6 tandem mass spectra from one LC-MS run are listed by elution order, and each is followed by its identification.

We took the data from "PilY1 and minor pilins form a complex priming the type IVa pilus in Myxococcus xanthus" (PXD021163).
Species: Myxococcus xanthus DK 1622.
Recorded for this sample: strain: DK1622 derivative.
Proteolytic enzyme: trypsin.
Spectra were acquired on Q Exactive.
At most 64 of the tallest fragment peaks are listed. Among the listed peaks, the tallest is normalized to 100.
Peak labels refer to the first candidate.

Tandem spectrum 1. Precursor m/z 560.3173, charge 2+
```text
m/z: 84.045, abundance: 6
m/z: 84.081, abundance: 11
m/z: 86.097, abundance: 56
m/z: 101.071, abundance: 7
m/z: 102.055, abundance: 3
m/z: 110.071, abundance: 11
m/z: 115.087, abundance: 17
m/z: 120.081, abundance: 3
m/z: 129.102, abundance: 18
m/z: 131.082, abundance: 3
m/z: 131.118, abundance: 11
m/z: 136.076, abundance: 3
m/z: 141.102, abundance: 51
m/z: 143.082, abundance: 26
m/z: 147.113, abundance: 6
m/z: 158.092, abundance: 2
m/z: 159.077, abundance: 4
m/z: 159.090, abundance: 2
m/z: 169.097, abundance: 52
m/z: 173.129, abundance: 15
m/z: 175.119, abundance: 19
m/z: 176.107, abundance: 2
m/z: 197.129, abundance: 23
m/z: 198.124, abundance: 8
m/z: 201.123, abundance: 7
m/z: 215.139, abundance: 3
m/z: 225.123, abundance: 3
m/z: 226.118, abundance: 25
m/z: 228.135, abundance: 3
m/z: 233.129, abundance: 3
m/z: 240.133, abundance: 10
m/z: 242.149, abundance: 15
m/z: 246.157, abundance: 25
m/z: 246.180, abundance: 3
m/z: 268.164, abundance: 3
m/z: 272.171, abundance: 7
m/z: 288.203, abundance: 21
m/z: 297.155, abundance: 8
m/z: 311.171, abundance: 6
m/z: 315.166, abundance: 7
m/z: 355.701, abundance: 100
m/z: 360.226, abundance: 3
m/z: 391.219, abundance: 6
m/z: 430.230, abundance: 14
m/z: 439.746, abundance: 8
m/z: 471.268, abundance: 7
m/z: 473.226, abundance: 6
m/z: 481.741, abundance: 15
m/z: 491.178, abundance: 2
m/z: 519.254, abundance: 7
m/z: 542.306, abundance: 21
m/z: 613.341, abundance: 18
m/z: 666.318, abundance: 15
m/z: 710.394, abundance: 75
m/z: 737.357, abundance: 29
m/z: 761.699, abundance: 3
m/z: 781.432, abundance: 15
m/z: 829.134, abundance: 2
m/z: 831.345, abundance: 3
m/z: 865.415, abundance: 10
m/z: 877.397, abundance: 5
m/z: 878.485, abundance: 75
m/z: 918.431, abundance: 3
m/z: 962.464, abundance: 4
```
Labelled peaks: {"355.70": "y7++", "878.49": "y9", "710.39": "y7", "169.10": "PA internal", "141.10": "PA-CO internal", "143.08": "b2", "226.12": "QP internal", "197.13": "VP internal", "542.31": "y5", "175.12": "y1", "613.34": "y6", "115.09": "a2", "781.43": "y8", "242.15": "b3", "240.13": "APA internal", "439.75": "y9++", "297.16": "AQP internal", "198.12": "QP-CO internal", "471.27": "y4", "101.07": "immonium Q", "272.17": "y2", "391.22": "y8++", "84.05": "immonium Q-NH3", "311.17": "APAA internal", "268.16": "AVP internal", "158.09": "y1-NH3"}
Peptide call: AAVPAPAAAQPR (prob. 0.90)
Neutral mass: 1118.620 Da

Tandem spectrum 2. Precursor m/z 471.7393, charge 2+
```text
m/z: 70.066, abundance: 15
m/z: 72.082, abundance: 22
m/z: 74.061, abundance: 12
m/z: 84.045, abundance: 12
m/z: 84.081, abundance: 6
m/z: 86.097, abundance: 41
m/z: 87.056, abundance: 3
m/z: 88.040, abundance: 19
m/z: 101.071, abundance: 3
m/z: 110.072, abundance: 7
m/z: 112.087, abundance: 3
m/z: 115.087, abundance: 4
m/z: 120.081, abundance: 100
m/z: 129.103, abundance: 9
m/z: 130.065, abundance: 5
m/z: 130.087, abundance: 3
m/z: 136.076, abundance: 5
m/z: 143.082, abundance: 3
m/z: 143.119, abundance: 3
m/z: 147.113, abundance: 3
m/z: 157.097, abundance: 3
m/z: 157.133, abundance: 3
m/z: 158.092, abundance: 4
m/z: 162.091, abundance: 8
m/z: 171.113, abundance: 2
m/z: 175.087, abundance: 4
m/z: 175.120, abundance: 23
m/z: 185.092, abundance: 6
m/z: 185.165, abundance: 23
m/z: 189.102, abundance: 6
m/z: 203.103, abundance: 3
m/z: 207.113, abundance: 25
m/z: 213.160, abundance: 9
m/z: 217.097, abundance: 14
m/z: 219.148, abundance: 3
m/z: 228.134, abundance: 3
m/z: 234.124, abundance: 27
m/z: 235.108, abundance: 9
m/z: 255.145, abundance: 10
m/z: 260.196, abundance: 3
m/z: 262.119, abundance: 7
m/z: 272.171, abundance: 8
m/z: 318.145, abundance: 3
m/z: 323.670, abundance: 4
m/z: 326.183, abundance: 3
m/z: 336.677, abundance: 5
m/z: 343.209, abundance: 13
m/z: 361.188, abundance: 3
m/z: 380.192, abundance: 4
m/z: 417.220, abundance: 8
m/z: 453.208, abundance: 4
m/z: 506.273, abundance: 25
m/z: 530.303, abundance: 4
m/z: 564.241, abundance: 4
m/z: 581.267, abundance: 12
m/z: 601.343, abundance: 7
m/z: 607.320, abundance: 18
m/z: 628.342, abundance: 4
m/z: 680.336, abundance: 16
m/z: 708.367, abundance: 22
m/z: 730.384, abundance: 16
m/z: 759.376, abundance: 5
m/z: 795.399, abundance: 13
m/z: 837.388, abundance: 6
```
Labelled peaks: {"120.08": "immonium F", "207.11": "a2", "506.27": "y4", "175.12": "y1", "708.37": "y6", "607.32": "y5", "70.07": "immonium P", "217.10": "b2-H2O", "795.40": "y7", "343.21": "y3", "74.06": "immonium T", "255.15": "y2-NH3", "235.11": "b2", "272.17": "y2", "185.09": "TT-H2O internal", "136.08": "immonium Y", "158.09": "y1-NH3", "112.09": "immonium R-NH3", "203.10": "TT internal", "318.15": "b3-H2O", "326.18": "y3-NH3"}
Peptide call: FSTTYAPR (prob. 0.99)
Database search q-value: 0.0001
Neutral mass: 941.464 Da

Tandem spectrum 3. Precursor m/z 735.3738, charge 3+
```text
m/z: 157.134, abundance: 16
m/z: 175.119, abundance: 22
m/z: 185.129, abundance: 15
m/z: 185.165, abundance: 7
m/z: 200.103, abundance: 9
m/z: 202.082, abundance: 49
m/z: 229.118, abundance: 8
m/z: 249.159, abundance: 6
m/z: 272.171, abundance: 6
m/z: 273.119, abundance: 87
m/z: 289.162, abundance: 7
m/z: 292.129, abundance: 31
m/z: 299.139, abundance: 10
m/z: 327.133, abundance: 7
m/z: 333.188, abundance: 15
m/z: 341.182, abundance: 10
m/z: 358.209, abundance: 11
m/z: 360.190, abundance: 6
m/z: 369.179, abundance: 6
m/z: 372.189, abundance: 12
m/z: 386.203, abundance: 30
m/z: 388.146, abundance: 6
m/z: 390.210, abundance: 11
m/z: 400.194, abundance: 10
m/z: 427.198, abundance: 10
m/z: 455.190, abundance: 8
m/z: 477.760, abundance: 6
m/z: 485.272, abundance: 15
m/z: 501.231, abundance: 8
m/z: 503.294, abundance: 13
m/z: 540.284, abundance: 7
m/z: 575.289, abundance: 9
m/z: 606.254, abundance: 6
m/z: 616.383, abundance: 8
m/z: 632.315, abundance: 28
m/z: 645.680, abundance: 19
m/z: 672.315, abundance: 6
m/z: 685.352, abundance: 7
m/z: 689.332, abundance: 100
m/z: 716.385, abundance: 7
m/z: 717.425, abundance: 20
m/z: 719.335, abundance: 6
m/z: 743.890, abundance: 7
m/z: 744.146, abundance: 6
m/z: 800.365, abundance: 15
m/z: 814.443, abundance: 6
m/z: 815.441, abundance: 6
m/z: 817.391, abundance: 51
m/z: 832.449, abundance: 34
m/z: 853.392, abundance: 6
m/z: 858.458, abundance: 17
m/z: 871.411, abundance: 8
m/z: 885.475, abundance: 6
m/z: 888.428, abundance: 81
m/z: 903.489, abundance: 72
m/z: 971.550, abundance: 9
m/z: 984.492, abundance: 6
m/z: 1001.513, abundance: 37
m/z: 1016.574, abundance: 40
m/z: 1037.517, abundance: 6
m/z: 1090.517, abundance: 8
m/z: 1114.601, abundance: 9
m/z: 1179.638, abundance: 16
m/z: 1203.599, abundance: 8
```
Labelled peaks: {"689.33": "y7", "273.12": "b3", "888.43": "y9", "817.39": "y8", "202.08": "b2", "1001.51": "y10", "386.20": "b4", "632.32": "y6", "175.12": "y1", "157.13": "AI-CO internal", "185.13": "AI internal", "800.37": "y8-NH3", "485.27": "b5", "358.21": "a4", "390.21": "y3", "400.19": "y8-H2O++", "200.10": "AQ internal", "1114.60": "y11", "575.29": "y5", "1090.52": "b11", "1203.60": "b12", "289.16": "y2", "369.18": "b4-NH3", "388.15": "SGDQ internal", "984.49": "y10-NH3"}
Peptide call: SNAIVFASGDQLLAQGGGQTNR (prob. 0.99)
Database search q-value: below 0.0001
Neutral mass: 2203.100 Da

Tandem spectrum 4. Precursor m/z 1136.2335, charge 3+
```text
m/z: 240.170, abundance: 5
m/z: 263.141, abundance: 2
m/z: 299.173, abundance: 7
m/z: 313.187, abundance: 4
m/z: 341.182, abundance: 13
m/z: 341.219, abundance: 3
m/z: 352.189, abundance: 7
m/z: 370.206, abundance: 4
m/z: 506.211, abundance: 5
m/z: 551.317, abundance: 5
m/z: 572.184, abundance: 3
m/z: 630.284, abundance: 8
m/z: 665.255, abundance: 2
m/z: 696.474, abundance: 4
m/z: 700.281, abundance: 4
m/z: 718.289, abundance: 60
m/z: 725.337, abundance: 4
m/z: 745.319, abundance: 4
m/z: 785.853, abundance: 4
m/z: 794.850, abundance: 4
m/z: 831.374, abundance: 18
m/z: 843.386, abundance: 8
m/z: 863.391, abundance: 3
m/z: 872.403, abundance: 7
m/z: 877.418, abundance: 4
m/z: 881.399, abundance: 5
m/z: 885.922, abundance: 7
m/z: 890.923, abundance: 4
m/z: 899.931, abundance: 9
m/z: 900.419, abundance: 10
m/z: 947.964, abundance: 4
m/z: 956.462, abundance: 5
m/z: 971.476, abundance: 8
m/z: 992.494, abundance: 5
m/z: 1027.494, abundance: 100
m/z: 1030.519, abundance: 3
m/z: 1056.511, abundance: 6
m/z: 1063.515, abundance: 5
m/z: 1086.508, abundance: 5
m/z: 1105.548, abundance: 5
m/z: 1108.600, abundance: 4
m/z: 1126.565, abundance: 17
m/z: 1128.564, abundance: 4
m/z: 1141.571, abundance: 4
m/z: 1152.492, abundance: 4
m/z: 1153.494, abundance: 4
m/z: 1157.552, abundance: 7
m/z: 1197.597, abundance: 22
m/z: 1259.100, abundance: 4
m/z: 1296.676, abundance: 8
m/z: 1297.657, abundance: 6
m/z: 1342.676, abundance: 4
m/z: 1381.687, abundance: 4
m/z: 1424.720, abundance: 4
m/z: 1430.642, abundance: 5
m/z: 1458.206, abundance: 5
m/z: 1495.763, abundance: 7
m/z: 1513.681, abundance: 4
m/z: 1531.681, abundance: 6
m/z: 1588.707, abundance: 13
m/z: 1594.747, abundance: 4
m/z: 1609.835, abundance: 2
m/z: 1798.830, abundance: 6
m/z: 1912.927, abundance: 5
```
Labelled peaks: {"1027.49": "y9", "718.29": "y6", "1197.60": "y11", "831.37": "y7", "1126.57": "y10", "1588.71": "b16", "899.93": "b18++", "1296.68": "y12", "971.48": "b9", "843.39": "b17++", "1495.76": "y14", "299.17": "AQV internal", "1157.55": "b11", "872.40": "b8", "1531.68": "b15", "1798.83": "b18", "1105.55": "b22++", "1430.64": "b14", "506.21": "y4", "1086.51": "b10", "956.46": "b19++", "700.28": "y6-H2O", "313.19": "IAQ internal", "890.92": "b18-H2O++", "794.85": "b16++", "785.85": "b16-H2O++", "1513.68": "b15-H2O", "725.34": "b7", "1424.72": "y13", "370.21": "AQVA internal", "572.18": "PDDDE internal"}
Peptide call: VAGC[Carbamidomethyl]TVHFVDAGTDTGPIIAQVAVPVLPDDDEK (prob. 0.99)
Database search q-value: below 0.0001
Neutral mass: 3405.679 Da

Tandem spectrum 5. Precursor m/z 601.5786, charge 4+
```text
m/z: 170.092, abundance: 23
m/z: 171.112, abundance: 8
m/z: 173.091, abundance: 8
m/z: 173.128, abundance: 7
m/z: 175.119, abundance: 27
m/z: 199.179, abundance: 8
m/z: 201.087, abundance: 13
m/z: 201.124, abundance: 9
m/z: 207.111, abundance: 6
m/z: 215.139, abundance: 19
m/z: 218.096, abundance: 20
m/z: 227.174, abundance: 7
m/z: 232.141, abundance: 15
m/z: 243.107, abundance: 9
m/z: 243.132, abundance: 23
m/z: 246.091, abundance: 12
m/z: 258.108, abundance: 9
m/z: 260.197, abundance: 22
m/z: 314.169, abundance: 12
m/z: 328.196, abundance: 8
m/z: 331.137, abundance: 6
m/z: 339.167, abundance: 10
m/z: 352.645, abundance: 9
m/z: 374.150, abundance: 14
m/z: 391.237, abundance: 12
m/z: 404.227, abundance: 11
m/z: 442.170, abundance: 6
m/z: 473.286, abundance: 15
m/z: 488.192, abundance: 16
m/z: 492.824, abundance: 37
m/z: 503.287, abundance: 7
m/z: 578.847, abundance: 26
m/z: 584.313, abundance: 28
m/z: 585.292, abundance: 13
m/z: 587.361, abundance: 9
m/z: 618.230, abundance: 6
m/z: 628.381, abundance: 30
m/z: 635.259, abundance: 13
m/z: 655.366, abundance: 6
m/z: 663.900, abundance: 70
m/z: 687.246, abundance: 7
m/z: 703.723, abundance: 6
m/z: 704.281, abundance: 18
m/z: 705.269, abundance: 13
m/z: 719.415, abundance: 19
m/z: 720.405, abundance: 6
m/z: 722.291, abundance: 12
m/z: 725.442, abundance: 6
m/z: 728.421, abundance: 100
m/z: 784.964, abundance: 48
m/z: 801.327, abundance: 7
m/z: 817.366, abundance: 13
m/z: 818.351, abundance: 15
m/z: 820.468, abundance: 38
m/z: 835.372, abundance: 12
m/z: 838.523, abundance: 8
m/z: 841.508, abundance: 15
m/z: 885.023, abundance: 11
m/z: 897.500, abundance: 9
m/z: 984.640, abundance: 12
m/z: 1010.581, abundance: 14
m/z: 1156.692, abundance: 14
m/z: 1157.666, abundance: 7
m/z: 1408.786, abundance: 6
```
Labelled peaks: {"728.42": "y13++", "663.90": "y12++", "784.96": "y14++", "492.82": "y8++", "628.38": "y11++", "578.85": "y10++", "243.13": "LE internal", "260.20": "y2", "218.10": "a2", "215.14": "LE-CO internal", "719.42": "y13-H2O++", "704.28": "b6-H2O", "488.19": "b4", "818.35": "b7-NH3", "841.51": "y15++", "374.15": "b3", "1156.69": "y10", "817.37": "b7-H2O", "705.27": "b6-NH3", "635.26": "b5", "201.09": "EA internal", "984.64": "y8", "722.29": "b6", "246.09": "b2", "391.24": "y3", "314.17": "LEA internal", "835.37": "b7", "885.02": "y16++", "587.36": "y5", "243.11": "QN internal", "201.12": "SL internal", "171.11": "AV internal", "173.09": "EA-CO internal", "199.18": "LL-CO internal", "173.13": "SL-CO internal", "227.17": "LL internal", "618.23": "b5-NH3"}
Peptide call: NMQNFSLLEAVGDLRKPVMLK (prob. 0.99)
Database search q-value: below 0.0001
Neutral mass: 2402.285 Da

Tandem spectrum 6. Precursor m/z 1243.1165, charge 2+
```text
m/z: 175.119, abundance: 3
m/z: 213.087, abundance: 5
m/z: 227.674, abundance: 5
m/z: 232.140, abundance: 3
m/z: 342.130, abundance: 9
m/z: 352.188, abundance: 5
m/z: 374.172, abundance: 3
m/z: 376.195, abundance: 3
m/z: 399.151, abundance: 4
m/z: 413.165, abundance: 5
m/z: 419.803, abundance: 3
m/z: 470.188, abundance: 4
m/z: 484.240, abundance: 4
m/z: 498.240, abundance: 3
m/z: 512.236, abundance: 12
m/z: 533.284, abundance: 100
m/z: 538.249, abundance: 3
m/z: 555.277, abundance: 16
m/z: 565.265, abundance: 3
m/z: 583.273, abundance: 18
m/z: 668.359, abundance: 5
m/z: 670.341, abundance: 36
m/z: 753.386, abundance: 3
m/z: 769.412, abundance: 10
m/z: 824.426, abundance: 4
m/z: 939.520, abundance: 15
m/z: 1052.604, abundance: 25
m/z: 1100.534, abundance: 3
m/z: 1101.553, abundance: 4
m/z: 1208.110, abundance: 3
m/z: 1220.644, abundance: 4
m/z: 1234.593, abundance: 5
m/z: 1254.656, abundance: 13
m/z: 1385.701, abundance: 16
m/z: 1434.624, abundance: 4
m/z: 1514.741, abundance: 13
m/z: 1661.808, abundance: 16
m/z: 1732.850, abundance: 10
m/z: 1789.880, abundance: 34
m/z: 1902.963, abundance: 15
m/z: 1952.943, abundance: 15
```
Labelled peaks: {"533.28": "y5", "670.34": "y6", "1789.88": "y17", "1052.60": "y10", "583.27": "b6", "1661.81": "y15", "555.28": "a6", "1385.70": "y13", "939.52": "y9", "1952.94": "b19", "1902.96": "y18", "1254.66": "y12", "1514.74": "y14", "512.24": "PDEGL internal", "769.41": "y7", "1732.85": "y16", "342.13": "PDE internal", "1234.59": "p-NH3++", "213.09": "PD internal", "413.17": "b4", "1101.55": "y21++", "399.15": "PDEG internal", "470.19": "b5", "232.14": "y2", "175.12": "y1", "753.39": "b8", "1100.53": "b11", "565.27": "b6-H2O"}
Peptide call: APDEGLLGAFEMSDIGLVHPGFGR (prob. 0.99)
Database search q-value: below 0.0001
Neutral mass: 2484.218 Da